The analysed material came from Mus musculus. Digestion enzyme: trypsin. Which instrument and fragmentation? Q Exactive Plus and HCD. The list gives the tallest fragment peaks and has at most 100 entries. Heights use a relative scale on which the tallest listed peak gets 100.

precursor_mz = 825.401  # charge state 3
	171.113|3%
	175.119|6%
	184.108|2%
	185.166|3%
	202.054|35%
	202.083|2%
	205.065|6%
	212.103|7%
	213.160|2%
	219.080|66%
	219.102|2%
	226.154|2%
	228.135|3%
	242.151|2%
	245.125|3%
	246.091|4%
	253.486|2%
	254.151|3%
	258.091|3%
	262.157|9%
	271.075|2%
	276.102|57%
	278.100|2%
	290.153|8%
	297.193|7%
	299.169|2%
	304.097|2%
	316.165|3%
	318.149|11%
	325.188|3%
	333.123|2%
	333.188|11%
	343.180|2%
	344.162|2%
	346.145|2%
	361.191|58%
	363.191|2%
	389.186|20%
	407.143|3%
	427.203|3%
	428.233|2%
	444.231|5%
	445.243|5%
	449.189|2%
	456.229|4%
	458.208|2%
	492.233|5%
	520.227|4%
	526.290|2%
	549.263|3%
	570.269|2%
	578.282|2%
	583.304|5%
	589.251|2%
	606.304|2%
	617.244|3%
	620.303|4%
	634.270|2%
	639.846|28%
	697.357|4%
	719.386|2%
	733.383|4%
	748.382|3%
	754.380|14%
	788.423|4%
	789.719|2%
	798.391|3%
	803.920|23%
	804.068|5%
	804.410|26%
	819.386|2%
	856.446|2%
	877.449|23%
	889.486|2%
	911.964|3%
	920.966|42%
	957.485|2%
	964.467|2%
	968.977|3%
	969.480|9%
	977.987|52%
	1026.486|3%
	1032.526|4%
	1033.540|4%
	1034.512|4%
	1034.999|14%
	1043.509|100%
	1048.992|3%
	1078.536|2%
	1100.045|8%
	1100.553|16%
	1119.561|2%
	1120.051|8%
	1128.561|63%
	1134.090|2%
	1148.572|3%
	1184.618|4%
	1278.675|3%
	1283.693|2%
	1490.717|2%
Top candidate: AM(ox)GIMNSFVNDIFERIASEASR
Conf.: confident, 99%
Modified residues: oxidation on M2
Elemental formula: C105H168N30O35S2
Bonds covered: 17 of 21
Order not fixed by the main ion series: A1-M2, F13-E14, S18-E19, A20-S21
Assignments:
  175.12 y1
  333.19 y3
  549.26 y5
  620.30 y6
  733.38 y7
  889.49 y8
  445.24 y8²⁺
  583.30 y10²⁺
  1278.68 y11
  639.85 y11²⁺
  697.36 y12²⁺
  754.38 y13²⁺
  803.92 y14²⁺
  877.45 y15²⁺
  920.97 y16²⁺
  977.99 y17²⁺
  1043.51 y18²⁺
  1100.05 y19²⁺
  1128.56 y20²⁺
  219.08 b2
  276.10 b3
  389.19 b4
  520.23 b5
  634.27 b6
  245.13 y2-NH3
  316.17 y3-NH3
  1148.57 y10-NH3
  1490.72 y13-NH3
  911.96 y16-H2O²⁺
  968.98 y17-H2O²⁺
  969.48 y17-NH3²⁺
  1035.00 y18-NH3²⁺
  1119.56 y20-H2O²⁺
  1120.05 y20-NH3²⁺
  212.10 b3-CH4SO
  258.09 b3-H2O
  325.19 b4-CH4SO
  456.23 b5-CH4SO
  570.27 b6-CH4SO
  617.24 b6-NH3
  361.19 a4
  492.23 a5
  804.07 prec-CH4SO³⁺
  171.11 internal GI
  202.08 internal NS
  205.07 internal M(ox)G
  246.09 internal MN
  318.15 internal M(ox)GI
  333.12 internal MNS
  449.19 internal M(ox)GIM
  1100.55 y19²⁺ iso1